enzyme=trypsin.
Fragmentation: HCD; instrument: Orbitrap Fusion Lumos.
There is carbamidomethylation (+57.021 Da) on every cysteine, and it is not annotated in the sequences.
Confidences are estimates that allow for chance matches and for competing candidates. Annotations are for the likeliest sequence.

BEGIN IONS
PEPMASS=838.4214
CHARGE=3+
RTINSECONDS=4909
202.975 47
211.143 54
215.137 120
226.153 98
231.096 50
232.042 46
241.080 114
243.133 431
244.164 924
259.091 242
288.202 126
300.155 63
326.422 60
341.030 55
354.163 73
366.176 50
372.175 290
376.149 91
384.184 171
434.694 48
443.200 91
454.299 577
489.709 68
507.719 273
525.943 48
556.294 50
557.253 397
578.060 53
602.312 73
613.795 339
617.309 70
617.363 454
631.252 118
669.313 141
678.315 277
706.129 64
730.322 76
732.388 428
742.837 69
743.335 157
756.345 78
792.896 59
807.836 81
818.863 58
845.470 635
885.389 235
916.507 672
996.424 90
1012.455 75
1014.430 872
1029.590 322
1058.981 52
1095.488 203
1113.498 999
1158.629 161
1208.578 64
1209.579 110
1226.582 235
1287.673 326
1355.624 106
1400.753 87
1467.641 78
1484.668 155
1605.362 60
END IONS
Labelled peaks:
ion	m/z
int(PL)	211.143
int(LE-CO)	215.137
y2-H2O	226.153
int(EE-CO)	231.096
int(EE-H2O)	241.080
int(LE)	243.133
y2	244.164
int(EE)	259.091
int(ALD)	300.155
int(LEE-H2O)	354.163
b5-H2O	366.176
int(LEE)	372.175
int(DYP)	376.149
b5	384.184
y4	454.299
y5	617.363
int(PSTSEE)	631.252
b8	669.313
y6	732.388
b9	756.345
y7	845.470
b10	885.389
y8	916.507
b11-H2O	996.424
b11	1014.430
y9	1029.590
b12-H2O	1095.488
b12	1113.498
y10	1158.629
b13-H2O	1208.578
b13	1226.582
y11	1287.673
b14	1355.624
y12	1400.753
b15	1484.668
Peptide: TPGGAPSTSEEVLEELALDYPLPK (likely, 75%); else PTGGAPSTSEEVLEELALDYPLPK (long shot, 20%)
These differ by one swap of neighbours.
Precursor neutral mass: 2512.242 Da